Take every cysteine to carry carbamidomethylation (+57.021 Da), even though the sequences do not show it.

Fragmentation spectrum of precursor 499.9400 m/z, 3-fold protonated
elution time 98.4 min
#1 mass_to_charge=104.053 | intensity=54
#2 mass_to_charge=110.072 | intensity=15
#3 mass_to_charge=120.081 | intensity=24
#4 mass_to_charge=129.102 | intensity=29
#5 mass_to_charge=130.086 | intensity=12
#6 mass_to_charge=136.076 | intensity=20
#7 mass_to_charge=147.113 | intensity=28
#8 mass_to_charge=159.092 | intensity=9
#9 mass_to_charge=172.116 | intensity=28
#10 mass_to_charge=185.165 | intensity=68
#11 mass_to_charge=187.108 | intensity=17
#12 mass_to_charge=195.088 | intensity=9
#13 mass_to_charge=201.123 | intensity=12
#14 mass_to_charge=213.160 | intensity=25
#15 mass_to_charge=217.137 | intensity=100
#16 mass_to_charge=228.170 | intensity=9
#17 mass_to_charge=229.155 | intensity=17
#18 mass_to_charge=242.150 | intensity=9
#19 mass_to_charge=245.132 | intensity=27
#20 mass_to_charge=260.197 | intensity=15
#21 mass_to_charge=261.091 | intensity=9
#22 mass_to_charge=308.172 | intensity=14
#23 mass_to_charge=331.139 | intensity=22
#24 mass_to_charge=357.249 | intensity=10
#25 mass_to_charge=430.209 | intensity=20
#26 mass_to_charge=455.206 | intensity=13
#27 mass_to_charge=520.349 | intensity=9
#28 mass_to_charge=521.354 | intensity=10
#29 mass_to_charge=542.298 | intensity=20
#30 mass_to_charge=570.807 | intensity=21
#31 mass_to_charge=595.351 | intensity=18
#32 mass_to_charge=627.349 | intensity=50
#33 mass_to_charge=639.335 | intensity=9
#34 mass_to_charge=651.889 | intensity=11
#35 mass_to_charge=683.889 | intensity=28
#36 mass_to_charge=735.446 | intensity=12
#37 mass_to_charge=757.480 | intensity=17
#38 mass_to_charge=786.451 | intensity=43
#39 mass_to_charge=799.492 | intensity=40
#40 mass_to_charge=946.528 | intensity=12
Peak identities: 147.11 y1+ | 260.20 y2+ | 799.49 y7+ | 946.53 y8+ | 542.30 y9++ | 570.81 y10++ | 627.35 y11++ | 683.89 y12++ | 245.13 b2+ | 129.10 y1-H2O+ | 130.09 y1-NH3+ | 595.35 y11-CH4SO++ | 651.89 y12-CH4SO++ | 217.14 a2+ | 195.09 internal-GH | 201.12 internal-TV | 308.17 internal-LGH | 455.21 internal-LGHM(ox) | 104.05 Imm-M | 110.07 Imm-H
Peptide call: MLLGHM(ox)PTVELLK
Assignment confidence: fairly confident
Chemical formula: C67H116N16O18S2
Theoretical neutral mass: 1496.8095 Da
Matched intensity: 58%
Cleavages seen: 8 of 12
From protein: PCI domain-containing protein 2 (PCID2, Q5JVF3)
Position in protein: 260-272
Protein's organism: Homo sapiens
Measured neutral mass: 1496.798 Da

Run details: Biological source: Homo sapiens. Conditions of this sample: material: glioblastoma cell line cells. These are HCD spectra.